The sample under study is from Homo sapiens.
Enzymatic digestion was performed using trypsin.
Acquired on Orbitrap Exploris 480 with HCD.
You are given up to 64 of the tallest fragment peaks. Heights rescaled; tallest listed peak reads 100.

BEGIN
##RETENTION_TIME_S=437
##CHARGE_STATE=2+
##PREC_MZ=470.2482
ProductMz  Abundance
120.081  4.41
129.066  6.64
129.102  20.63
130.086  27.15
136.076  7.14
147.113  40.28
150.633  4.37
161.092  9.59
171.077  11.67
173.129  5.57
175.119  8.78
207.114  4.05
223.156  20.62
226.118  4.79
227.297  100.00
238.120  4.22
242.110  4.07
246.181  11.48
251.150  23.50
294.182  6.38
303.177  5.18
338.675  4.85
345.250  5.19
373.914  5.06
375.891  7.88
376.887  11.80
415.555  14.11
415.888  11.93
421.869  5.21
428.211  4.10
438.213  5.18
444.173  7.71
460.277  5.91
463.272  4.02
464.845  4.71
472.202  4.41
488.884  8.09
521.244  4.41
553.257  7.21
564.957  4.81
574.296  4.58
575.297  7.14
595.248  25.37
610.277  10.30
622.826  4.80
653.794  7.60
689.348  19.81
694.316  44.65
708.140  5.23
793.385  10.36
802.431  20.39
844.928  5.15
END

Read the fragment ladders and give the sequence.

The precursor, m/z 470.2482 with charge state 2+, has neutral mass 938.482 Da.

Reading the y ions from the C-terminus, with water plus a proton (19.018) as the start:
y1 147.113: +128.095 = K
y2 246.181: +99.068 = V
y3 345.250: +99.069 = V
y4 460.277: +115.027 = D
y6 689.348: +229.071 = possibly D + N (order not shown)
y7 802.431: +113.083 = L/I
Remaining mass between the last y ion and MH+: 137.06 = H

Stepping through the b ions from the N-terminus, beginning from a proton (1.007):
b2 251.150: +250.143 = possibly H + L/I (order not shown)
b 595.248: +344.098 = a gap that this step does not resolve
b 694.316: +99.068 = V
b 793.385: +99.069 = V
Going from the last b ion to the whole peptide (MH+ minus water): 128.09 = K

Putting the steps together: HL[gap 229.071]DVVK. This is not a full sequence. I and L are not distinguished.

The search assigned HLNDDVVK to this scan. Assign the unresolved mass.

ND weighs 229.070, for the gap of 229.071.
The peptide's calculated mass is 938.482 Da.

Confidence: 99%
Assignments:
y1 147.113
y2 246.181
y3 345.250
y4 460.277
y6 689.348
y7 802.431
b2 251.150
b5 595.248
b6 694.316
b7 793.385
y1-H2O 129.102
y1-NH3 130.086
a2 223.156
NDDV internal 444.173